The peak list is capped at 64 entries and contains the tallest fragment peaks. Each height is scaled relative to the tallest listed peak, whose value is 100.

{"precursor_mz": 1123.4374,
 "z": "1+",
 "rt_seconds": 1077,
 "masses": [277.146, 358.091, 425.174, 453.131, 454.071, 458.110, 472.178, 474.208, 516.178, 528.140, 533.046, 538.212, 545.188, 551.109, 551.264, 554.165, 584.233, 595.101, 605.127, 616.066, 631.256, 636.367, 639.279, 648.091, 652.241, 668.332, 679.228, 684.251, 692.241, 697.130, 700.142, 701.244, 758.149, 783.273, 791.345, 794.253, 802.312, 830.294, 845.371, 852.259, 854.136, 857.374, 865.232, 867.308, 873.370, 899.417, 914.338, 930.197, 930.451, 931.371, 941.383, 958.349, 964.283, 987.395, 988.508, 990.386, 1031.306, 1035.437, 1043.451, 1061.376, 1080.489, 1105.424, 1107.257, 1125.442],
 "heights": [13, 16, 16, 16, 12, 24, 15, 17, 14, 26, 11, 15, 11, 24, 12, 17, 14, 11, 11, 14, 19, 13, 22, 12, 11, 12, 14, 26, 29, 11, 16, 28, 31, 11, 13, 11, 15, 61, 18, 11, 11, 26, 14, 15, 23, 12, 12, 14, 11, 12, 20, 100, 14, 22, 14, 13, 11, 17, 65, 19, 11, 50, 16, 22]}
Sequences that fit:
1. HEFDGDEQF: 0.90
PTMs: none | Molecular formula: C49H62N12O19 | Precursor mass error: +4.2 ppm | Matched intensity: 23% | Bonds covered: 4 of 8 | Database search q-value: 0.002 | From protein: HLA class II histocompatibility antigen, DQ alpha 1 chain (HLA-DQA1, P01909) | Location: 50-58 | Precursor neutral mass: 1122.430 Da
Ions assigned: 538.212 y4; 692.241 y6-18; 701.244 b6; 830.294 b7; 958.349 b8; 1105.424 p-18

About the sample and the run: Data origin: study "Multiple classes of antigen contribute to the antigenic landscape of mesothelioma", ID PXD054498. The sample derives from Homo sapiens. The sample: material: pleural effusion cells; clinical group: epithelioid malignant pleural mesothelioma; extract: HLA class I peptides (W6/32 immunoprecipitation). The peptides were measured without protease digestion. Acquired on Bruker Daltonics timsTOF series.